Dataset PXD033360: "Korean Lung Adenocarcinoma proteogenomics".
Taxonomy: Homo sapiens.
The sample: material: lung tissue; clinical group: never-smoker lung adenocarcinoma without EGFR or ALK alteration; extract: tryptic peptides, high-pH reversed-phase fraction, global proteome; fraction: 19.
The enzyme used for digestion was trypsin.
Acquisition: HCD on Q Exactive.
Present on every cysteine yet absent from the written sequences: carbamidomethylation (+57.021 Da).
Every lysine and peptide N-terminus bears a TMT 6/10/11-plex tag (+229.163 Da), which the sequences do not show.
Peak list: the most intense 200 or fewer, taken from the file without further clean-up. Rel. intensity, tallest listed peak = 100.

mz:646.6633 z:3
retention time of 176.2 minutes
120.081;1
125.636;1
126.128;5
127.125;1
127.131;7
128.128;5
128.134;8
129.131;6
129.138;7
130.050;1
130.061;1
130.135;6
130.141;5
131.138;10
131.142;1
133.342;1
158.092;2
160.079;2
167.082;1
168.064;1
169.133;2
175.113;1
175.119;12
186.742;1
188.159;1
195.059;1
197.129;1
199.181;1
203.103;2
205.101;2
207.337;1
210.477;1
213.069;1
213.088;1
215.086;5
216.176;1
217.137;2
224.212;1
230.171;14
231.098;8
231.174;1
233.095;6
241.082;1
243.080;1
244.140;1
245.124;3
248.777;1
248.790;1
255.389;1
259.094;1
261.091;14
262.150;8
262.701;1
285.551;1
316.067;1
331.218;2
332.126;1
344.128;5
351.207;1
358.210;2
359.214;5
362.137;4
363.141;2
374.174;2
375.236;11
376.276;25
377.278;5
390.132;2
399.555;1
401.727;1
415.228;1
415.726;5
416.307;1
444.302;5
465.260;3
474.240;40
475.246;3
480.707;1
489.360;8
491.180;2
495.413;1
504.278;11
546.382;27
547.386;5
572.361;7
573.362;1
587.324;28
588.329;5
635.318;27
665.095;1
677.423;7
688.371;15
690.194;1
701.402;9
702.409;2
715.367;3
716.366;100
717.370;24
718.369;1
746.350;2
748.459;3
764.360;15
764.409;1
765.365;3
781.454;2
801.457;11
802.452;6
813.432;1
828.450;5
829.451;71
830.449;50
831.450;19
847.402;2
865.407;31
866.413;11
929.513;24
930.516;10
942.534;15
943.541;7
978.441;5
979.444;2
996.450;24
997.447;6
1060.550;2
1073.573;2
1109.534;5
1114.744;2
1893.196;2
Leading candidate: EDLELIMTEMEISR [almost certain, 99%]
Mass error: -0.4 ppm
Share of listed intensity explained: 77%
Cleavages seen: 13 of 13
Protein: Huntingtin-interacting protein K (HYPK, Q9NX55)
Residues: 85-98
Species: Homo sapiens
Precursor neutral mass: 1936.968 Da
Residues whose order the peaks leave open: none
What each peak is: {"126.128": "tag reporter", "127.125": "tag reporter", "127.131": "tag reporter", "128.128": "tag reporter", "128.134": "tag reporter", "129.131": "tag reporter", "129.138": "tag reporter", "130.135": "tag reporter", "130.141": "tag reporter", "131.138": "tag reporter", "131.142": "tag reporter", "158.092": "y1-17", "175.119": "y1", "203.103": "int TE-28", "205.101": "int MT-28", "213.088": "int TE-18", "215.086": "int MT-18", "230.171": "intact tag", "231.098": "int TE", "231.174": "intact tag iso1", "233.095": "int MT", "243.080": "int EM-18", "244.140": "y2-18", "245.124": "y2-17", "261.091": "int EM", "262.150": "y2", "331.218": "a1", "344.128": "int MTE-18", "358.210": "y3-17", "359.214": "b1", "362.137": "int MTE", "363.141": "int MTE iso1", "374.174": "y6-17^2", "375.236": "y3", "390.132": "int EME", "474.240": "b2", "475.246": "b2 iso1", "491.180": "int TEME", "504.278": "y4", "587.324": "b3", "588.329": "b3 iso1", "635.318": "y5", "688.371": "a4", "716.366": "b4", "717.370": "b4 iso1", "718.369": "b4 iso2", "746.350": "y6-18", "764.360": "y6", "765.365": "y6 iso1", "801.457": "a5", "829.451": "b5", "830.449": "b5 iso1", "831.450": "b5 iso2", "847.402": "y7-18", "865.407": "y7", "866.413": "y7 iso1", "942.534": "b6", "943.541": "b6 iso1", "978.441": "y8-18", "979.444": "y8-18 iso1", "996.450": "y8", "997.447": "y8 iso1", "1073.573": "b7", "1109.534": "y9"}